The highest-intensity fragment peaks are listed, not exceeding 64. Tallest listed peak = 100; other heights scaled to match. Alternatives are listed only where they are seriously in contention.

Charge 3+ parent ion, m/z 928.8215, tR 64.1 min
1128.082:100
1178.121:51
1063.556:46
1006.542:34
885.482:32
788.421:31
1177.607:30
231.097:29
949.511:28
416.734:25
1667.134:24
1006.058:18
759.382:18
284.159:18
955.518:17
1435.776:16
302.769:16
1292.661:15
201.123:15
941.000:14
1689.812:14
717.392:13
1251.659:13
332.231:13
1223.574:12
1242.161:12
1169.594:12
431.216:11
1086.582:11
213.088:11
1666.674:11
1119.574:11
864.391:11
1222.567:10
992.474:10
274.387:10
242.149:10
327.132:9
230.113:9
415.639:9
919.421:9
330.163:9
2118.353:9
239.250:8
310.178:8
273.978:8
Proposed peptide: LSTEVEDLQLEVDRANAIANAAEK(cam)K
Match confidence: 0.70
Alternatives: none of these (0.30)
Explained peaks:
1128.082:100 y20(2+)
1178.121:51 ?
1063.556:46 y19(2+)
1006.542:34 ?
885.482:32 y16(2+)
788.421:31 y7
1177.607:30 y21(2+)
231.097:29 int TE
949.511:28 y17(2+)
416.734:25 ?
1667.134:24 ?
1006.058:18 y18(2+)
759.382:18 ?
284.159:18 b3-H2O
955.518:17 y9-NH3
1435.776:16 ?
302.769:16 ?
1292.661:15 y23(2+)
201.123:15 b2
941.000:14 y17-NH3(2+)
1689.812:14 ?
717.392:13 y6
1251.659:13 ?
332.231:13 y2
1223.574:12 ?
1242.161:12 y22(2+)
1169.594:12 ?
431.216:11 b4
1086.582:11 y10
213.088:11 int TE-H2O
1666.674:11 ?
1119.574:11 y20-NH3(2+)
864.391:11 ?
1222.567:10 ?
992.474:10 ?
274.387:10 ?
242.149:10 int LQ
327.132:9 ?
230.113:9 ?
415.639:9 ?
919.421:9 ?
330.163:9 ?
2118.353:9 ?
239.250:8 ?
310.178:8 ?
273.978:8 ?

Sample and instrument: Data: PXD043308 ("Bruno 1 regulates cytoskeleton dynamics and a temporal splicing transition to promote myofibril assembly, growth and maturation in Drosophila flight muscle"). Taxon: Drosophila melanogaster. The sample: material: flight muscle. The digesting enzyme was trypsin. Fragment spectra were generated by HCD and measured on Q Exactive HF.